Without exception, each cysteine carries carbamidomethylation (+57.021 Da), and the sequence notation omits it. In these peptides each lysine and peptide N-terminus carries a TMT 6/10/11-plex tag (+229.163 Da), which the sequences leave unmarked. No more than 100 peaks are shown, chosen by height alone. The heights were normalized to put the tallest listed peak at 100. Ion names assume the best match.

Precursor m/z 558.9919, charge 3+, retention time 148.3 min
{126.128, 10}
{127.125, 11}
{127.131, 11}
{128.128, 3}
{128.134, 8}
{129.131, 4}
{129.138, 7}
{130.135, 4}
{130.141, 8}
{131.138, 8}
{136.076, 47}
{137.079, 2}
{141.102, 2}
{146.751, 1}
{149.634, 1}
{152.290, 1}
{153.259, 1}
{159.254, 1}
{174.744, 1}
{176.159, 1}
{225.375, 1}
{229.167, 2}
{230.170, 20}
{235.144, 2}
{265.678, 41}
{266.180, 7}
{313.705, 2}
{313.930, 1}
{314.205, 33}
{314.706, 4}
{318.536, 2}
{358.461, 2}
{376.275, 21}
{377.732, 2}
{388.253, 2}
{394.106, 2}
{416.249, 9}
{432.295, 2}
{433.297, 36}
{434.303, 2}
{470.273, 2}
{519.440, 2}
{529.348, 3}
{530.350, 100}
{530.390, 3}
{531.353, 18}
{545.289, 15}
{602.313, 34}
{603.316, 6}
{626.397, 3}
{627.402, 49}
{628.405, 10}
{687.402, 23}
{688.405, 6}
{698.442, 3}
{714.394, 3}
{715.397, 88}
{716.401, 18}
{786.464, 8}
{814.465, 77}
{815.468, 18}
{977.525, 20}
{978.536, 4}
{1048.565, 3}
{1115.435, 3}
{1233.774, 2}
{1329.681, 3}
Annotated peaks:
| m/z | ion |
|---|---|
| 376.275 | y1 |
| 433.297 | y2 |
| 530.350 | y3 |
| 265.678 | y3 2+ |
| 627.402 | y4 |
| 314.205 | y4 2+ |
| 698.442 | y5 |
| 416.249 | b1 |
| 545.289 | b2 |
| 602.313 | b3 |
| 715.397 | b4 |
| 814.465 | b5 |
| 977.525 | b6 |
| 1048.565 | b7 |
| 388.253 | a1 |
| 687.402 | a4 |
| 136.076 | imm(Y) |
| 230.170 | whole tag |
| 126.128 | reporter |
| 127.125 | reporter |
| 127.131 | reporter |
| 128.128 | reporter |
| 128.134 | reporter |
| 129.131 | reporter |
| 129.138 | reporter |
| 130.135 | reporter |
| 130.141 | reporter |
| 131.138 | reporter |
| 137.079 | imm(Y) iso1 |
| 266.180 | y3 2+ iso1 |
| 314.706 | y4 2+ iso1 |
| 434.303 | y2 iso1 |
| 531.353 | y3 iso1 |
| 603.316 | b3 iso1 |
| 628.405 | y4 iso1 |
| 688.405 | a4 iso1 |
| 716.401 | b4 iso1 |
| 815.468 | b5 iso1 |
| 978.536 | b6 iso1 |
Match: WEGLVYAPPGK
P(correct): 0.99
Lower-ranked matches: none found
Modified residues: only the fixed ones; Chemical formula: C75[13C]8H125N15[15N]2O19; Matched intensity: 93%; Cleavages seen: 10 of 10; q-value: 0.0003; Source protein: Thyroid hormone receptor-associated protein 3 (THRAP3, Q9Y2W1); Position in protein: 471-481; Stretches of unproven order: none

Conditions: Taxonomy: Homo sapiens. Sample conditions: material: lung tissue; clinical group: never-smoker lung adenocarcinoma without EGFR or ALK alteration; extract: tryptic peptides, high-pH reversed-phase fraction, global proteome; fraction: 12. Peptides were generated by digestion with trypsin. MS/MS on Q Exactive, fragmentation by HCD.